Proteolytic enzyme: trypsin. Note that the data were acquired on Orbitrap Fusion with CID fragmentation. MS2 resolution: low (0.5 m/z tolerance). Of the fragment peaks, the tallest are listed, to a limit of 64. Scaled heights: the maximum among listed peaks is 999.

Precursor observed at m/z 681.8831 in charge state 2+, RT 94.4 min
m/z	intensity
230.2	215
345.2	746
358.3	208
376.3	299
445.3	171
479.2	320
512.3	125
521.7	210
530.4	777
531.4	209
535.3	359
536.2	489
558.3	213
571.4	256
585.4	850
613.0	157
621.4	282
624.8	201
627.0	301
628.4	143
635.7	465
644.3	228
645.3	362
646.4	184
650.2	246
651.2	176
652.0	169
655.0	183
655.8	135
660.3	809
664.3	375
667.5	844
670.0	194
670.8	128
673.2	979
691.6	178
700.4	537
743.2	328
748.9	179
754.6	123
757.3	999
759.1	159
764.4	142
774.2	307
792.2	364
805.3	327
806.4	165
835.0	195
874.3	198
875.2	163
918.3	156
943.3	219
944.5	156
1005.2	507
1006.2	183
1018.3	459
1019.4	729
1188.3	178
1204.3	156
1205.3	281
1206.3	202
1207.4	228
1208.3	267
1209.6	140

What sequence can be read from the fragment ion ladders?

From precursor m/z 681.8831 and charge 2+, the neutral mass comes to 1361.752 Da.

y ladder from the C-terminus, baseline water + proton = 19.018:
y 345.2: +326.2 = possibly Y + Y
y 805.3: +460.1 = residues not identified by this step
y 918.3: +113.0 = L/I
y 1005.2: +86.9 = S
Taking the last y ion from MH+ leaves 357.6 = Q with the terminal +229.16

Stepping through the b ions from the N-terminus, beginning from a proton (1.007):
b1 358.3: +357.3 = Q with the terminal +229.16
b2 445.3: +87.0 = S
b3 558.3: +113.0 = L/I
b4 645.3: +87.0 = S
b5 792.2: +146.9 = F
b7 1018.3: +226.1 = tentatively E + P, or L/I + L/I, order unknown
b9 1188.3: +170.0 = tentatively A + V, or G + L/I, order unknown
The whole peptide (MH+ - H2O) lies 156.4 above the last b ion, matching R

The steps fix (+229.16)-QSLSF{226.1}{170.0}R, where a mass stands for residues that they leave open. I and L are not distinguished.

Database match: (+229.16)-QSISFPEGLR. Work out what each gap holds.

226.1 = PE (calculated 226.095)
170.0 = GL (calculated 170.106)
Whole peptide: calculated 1361.751 Da, measured 1361.752.

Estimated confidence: 0.99
Identified fragments: y3 (345.2); b1 (358.3); b2 (445.3); a3 (530.4); b3 (558.3); b4 (645.3); b4 isotope (646.4); precursor-H2O 2+ (673.2); b5-H2O (774.2); b5 (792.2); y7 (805.3); y7 isotope (806.4); y8 (918.3); y9 (1005.2); y9 isotope (1006.2); b7 (1018.3); b9 (1188.3)